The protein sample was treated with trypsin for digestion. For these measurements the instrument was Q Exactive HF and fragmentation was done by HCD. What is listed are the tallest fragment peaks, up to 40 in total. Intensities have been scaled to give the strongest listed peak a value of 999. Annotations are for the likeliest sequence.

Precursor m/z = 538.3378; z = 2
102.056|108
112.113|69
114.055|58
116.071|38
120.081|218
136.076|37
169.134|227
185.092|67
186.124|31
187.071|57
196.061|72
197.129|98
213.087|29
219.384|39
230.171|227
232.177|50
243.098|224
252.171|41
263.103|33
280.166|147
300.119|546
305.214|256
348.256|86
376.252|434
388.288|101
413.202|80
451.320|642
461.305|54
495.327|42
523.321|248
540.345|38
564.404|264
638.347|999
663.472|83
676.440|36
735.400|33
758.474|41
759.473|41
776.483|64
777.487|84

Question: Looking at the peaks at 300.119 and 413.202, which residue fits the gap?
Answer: The gap amounts to 113.083; the matching residue is leucine or isoleucine (L/I) at residue mass 113.084.

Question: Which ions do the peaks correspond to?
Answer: 451.320 -> y1 | 564.404 -> y2 | 663.472 -> y3 | 114.055 -> b1 | 243.098 -> b2 | 300.119 -> b3 | 413.202 -> b4 | 102.056 -> Imm-E | 305.214 -> tag ion

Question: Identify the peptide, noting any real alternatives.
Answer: (+42.01)-AEGLVLK(+304.21)
Certainty: 0.99

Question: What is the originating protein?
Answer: Small ribosomal subunit protein RACK1z (RACK1A, O24456), residues 2 to 8; the same sequence is also encoded elsewhere (other genes: 4).

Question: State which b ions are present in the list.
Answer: b1, b2, b3 and b4.

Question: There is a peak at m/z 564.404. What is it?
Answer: The signal at m/z 564.404 is annotated y2: the last 2 residues (LK), charge 1+.

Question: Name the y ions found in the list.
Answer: y1, y2 and y3.